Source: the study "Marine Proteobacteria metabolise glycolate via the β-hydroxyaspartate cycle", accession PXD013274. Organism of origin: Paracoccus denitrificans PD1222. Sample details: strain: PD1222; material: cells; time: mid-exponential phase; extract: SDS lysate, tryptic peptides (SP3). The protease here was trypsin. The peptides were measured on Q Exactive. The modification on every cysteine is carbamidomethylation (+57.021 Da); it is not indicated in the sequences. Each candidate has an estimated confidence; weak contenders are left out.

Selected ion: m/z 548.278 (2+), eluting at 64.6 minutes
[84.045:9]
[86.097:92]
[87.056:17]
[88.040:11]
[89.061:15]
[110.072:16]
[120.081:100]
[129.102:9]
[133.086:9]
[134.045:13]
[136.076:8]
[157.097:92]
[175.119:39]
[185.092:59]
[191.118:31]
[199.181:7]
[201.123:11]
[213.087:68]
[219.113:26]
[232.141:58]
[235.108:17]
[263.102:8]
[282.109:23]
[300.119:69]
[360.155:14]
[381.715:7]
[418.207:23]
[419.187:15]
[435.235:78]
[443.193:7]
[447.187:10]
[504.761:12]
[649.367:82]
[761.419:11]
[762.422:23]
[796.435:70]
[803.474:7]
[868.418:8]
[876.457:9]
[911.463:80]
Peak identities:
175.119,y1+
435.235,y3+
649.367,y5+
796.435,y6+
911.463,y7+
504.761,y8++
185.092,b2+
300.119,b3+
447.187,b4+
418.207,y3-NH3+
282.109,b3-H2O+
157.097,a2+
213.087,internal PD
235.108,internal DF-CO
263.102,internal DF
360.155,internal PDF
86.097,imm. L/I
88.040,imm. D
120.081,imm. F
136.076,imm. Y
Match: SPDFTLPYR (99%)
PTMs: none | Formula: C51H74N12O15 | Calculated monoisotopic mass: 1094.5397 Da | Share of listed intensity explained: 76% | Order not shown by the fragments: T5-L6, P7-Y8